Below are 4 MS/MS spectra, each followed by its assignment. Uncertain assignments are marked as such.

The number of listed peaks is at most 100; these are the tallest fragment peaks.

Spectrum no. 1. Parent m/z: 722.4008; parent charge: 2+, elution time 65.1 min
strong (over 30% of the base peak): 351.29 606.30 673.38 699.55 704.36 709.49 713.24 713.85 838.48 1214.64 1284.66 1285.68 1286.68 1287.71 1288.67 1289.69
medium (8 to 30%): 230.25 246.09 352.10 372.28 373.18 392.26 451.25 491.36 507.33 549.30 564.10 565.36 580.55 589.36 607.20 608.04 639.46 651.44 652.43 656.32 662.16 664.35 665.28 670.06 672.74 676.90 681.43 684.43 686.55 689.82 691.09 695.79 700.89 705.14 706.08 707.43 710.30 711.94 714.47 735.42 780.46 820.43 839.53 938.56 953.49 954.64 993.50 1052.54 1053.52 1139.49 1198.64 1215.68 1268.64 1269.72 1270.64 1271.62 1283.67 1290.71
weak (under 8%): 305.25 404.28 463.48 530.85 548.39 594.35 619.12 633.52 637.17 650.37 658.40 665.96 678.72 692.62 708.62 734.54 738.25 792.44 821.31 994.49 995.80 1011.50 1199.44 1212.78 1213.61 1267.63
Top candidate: (+304.21)-SVDEGSNK(+304.21)
Reliability: 0.95
Modified residues: a TMTpro tag on the N-terminus and a TMTpro tag on K8
Precursor error: +0.6 ppm
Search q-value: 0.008
Measured neutral mass: 1442.787 Da
Fragment annotation: y1 at 451.25, y2 at 565.36, y3 at 652.43, y4 at 709.49, y5 at 838.48, y6 at 953.49, y7 at 1052.54, b1 at 392.26, b2 at 491.36, b3 at 606.30, b4 at 735.42, b5 at 792.44, b7 at 993.50, y2-NH3 at 548.39, y5-H2O at 820.43, a4 at 707.43, precursor-H2O++ at 713.24, b3 M+1 at 607.20, y4 M+1 at 710.30, y5-H2O M+1 at 821.31, y5 M+1 at 839.53, y6 M+1 at 954.64, b7 M+1 at 994.49, y7 M+1 at 1053.52

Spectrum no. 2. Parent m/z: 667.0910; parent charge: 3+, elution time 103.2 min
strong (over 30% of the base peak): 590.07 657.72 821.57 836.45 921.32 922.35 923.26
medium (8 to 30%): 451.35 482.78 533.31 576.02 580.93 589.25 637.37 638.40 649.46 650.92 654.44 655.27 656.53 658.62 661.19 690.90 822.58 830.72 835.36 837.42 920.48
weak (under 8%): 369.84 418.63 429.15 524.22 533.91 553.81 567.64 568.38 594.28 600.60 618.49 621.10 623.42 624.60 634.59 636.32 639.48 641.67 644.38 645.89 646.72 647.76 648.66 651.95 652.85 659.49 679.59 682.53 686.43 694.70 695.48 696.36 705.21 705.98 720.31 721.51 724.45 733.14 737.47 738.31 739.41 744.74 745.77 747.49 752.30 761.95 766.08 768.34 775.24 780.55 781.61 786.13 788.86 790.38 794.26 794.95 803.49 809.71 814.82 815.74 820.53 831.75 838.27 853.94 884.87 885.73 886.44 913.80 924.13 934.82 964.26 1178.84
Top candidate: (+304.21)-K(+304.21)VQTLPSWK(+304.21)
Reliability: 0.95
Modified residues: a TMTpro tag on the N-terminus, a TMTpro tag on K1 and a TMTpro tag on K9
Precursor error: +3.2 ppm
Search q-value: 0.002
Measured neutral mass: 1998.251 Da
Fragment annotation: y1 at 451.35, y2 at 637.37, y3 at 724.45, y4 at 821.57, b1 at 737.47, b2 at 836.45, b3++ at 482.78, b4++ at 533.31, b5 at 1178.84, b5++ at 590.07, b5-H2O++ at 580.93, precursor-H2O+++ at 661.19, y4 M+1 at 822.58, b2 M+1 at 837.42

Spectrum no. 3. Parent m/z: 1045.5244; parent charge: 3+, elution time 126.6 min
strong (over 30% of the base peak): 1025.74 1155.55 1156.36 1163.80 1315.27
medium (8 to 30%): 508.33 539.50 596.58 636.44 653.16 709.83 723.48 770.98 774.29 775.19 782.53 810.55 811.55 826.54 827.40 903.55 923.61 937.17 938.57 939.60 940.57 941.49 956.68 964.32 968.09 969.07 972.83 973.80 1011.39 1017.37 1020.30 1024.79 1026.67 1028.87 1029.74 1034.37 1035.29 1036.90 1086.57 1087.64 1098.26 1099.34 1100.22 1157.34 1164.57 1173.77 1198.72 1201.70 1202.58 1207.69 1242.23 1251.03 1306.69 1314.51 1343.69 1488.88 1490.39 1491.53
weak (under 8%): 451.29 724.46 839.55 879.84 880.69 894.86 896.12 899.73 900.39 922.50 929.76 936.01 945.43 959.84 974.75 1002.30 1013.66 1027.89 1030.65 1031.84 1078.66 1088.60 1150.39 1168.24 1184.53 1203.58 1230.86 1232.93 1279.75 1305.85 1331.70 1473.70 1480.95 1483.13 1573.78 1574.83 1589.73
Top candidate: no peptide assigned
Measured neutral mass: 3133.551 Da

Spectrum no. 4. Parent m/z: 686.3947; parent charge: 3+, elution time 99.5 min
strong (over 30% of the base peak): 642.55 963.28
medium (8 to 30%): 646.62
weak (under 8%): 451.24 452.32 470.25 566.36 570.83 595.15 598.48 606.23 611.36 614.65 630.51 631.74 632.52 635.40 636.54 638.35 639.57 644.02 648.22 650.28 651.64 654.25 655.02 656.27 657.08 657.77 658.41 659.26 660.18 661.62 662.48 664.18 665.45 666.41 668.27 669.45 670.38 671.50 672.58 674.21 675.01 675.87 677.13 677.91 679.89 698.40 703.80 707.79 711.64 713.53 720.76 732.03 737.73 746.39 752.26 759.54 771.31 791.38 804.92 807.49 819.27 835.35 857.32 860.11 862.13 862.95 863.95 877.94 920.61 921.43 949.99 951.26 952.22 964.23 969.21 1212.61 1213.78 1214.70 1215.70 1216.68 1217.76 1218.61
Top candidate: no peptide assigned
Measured neutral mass: 2056.162 Da

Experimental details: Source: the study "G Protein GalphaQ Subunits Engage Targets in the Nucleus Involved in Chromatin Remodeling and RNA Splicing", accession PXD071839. The sample was obtained from Homo sapiens. Experimental condition: strain: HEK293A; material: cells; extract: streptavidin pulldown of biotinylated proteins; multiplexed conditions: Galphaq(Q209L)-TurboID, Galphaq(wild type)-TurboID, TurboID-CaaX control. Digested with trypsin. Mass spectrometer Orbitrap Fusion, fragmentation CID. Fragment m/z values are accurate only to about 0.5.